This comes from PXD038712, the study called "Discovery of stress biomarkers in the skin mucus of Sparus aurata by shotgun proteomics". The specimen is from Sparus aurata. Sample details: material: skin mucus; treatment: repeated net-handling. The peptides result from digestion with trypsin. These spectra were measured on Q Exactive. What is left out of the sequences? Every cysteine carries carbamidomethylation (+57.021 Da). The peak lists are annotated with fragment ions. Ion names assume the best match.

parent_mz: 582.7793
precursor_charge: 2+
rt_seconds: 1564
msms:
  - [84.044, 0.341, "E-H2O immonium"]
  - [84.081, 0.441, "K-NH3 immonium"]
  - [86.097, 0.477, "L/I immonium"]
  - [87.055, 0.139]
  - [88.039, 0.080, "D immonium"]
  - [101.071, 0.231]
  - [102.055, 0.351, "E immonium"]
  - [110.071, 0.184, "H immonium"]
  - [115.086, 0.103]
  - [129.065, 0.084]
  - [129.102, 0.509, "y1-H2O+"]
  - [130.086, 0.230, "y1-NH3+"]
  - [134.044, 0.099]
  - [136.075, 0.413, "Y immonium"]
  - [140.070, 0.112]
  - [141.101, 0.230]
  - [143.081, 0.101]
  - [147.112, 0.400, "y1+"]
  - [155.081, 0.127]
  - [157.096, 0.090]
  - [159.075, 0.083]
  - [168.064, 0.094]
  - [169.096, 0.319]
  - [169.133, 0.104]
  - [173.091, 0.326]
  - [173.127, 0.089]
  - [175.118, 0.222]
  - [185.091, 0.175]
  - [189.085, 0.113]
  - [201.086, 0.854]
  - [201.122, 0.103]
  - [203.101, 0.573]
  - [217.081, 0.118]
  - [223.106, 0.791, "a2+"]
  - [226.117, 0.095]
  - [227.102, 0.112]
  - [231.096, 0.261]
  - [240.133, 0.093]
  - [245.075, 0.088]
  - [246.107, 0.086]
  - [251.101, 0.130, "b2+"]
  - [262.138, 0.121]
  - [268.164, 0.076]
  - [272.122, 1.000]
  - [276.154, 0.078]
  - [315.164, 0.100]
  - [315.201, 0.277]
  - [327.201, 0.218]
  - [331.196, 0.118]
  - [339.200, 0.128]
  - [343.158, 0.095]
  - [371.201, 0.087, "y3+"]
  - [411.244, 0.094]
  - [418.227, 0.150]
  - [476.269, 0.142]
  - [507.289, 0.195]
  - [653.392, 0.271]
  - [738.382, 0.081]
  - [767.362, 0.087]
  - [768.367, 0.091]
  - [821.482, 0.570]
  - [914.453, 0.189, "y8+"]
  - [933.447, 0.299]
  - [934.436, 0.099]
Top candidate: SYSEDVISHK, 90%
Formula: C50H77N13O19 | Monoisotopic mass: 1163.5459 Da | Error: -1.6 ppm | Intensity explained: 33% | Cleavages seen: 3 of 9 | From protein: Dystonin (DST, A0A671WQE1) | Species: Sparus aurata | Stretches of unproven order: S1-Y2, S3-I7, S8-H9